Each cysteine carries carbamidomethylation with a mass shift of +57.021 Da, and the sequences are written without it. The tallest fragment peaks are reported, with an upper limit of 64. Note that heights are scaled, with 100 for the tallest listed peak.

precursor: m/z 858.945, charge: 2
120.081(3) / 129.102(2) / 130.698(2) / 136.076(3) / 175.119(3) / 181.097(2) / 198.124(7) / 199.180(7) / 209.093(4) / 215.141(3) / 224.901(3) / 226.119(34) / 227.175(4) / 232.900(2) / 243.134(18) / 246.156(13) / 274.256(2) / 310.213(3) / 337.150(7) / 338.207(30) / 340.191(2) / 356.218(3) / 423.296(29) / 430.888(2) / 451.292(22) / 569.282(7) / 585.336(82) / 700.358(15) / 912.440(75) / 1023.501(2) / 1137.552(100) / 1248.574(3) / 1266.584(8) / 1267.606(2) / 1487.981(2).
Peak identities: 175.119 [y(1)]; 246.156 [y(2)]; 585.336 [y(5)]; 700.358 [y(6)]; 912.440 [y(8)]; 1137.552 [y(10)]; 569.282 [y(10)++]; 1266.584 [y(11)]; 338.207 [b(3)]; 451.292 [b(4)]; 1248.574 [y(11)-H2O]; 310.213 [a(3)]; 423.296 [a(4)]; 198.124 [int. PQ-CO]; 199.180 [int. LL-CO]; 215.141 [int. IE-CO]; 226.119 [int. PQ]; 227.175 [int. LL]; 243.134 [int. IE]; 356.218 [int. LIE]
Peptide candidates: {"(-17.03)-QLLIEPQPDDPLEAR": "confident"}
Intensity explained: 92%
Bond coverage: 8 of 14
Order not fixed by the main ion series: Q1-L3, P6-Q7, P8-D9, P11-E13

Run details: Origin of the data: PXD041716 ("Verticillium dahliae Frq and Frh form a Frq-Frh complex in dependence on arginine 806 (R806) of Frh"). The sample is from Verticillium dahliae JR2. Experimental condition: strain: JR2; material: mycelium; medium: simulated xylem medium; time: 2 days; extract: GFP pull-down eluate. The proteins had been digested by trypsin. The mass spectrometer was Q Exactive HF. Processing: isotope clusters collapsed and converted to charge 1; other peaks left as measured.